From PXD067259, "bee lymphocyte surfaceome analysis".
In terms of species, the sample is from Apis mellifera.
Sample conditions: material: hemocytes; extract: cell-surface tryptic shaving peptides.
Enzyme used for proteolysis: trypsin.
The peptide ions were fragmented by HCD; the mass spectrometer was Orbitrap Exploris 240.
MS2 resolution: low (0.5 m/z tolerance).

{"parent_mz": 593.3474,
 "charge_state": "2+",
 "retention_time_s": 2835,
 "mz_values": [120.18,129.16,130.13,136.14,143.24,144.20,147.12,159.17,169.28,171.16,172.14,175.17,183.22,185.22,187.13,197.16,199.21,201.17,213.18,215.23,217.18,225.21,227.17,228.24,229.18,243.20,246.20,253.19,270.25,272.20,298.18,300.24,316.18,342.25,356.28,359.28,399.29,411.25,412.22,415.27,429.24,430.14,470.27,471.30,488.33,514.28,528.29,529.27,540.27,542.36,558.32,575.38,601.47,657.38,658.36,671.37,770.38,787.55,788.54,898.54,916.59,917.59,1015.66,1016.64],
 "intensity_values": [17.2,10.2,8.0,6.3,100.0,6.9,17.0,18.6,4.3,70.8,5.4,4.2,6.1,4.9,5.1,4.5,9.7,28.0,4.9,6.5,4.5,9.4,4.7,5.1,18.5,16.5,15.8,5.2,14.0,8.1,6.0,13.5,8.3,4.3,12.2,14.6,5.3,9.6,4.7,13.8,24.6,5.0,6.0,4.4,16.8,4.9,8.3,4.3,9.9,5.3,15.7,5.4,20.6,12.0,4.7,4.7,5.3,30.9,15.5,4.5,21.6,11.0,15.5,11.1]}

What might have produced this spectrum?
* AVVEWLEIVK (prob. 99%)

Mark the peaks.
y1-H2O = 129.16, a2 = 143.24, y1 = 147.12, imm W = 159.17, b2 = 171.16, y2-H2O = 228.24, y2-NH3 = 229.18, y2 = 246.20, b3-NH3 = 253.19, b3 = 270.25, y3-NH3 = 342.25, y3 = 359.28, b4 = 399.29, y4-H2O = 470.27, y4 = 488.33, y5 = 601.47, y6 = 787.55, y6 iso1 = 788.54, y7-H2O = 898.54, y7 = 916.59, y7 iso1 = 917.59, y8 = 1015.66, y8 iso1 = 1016.64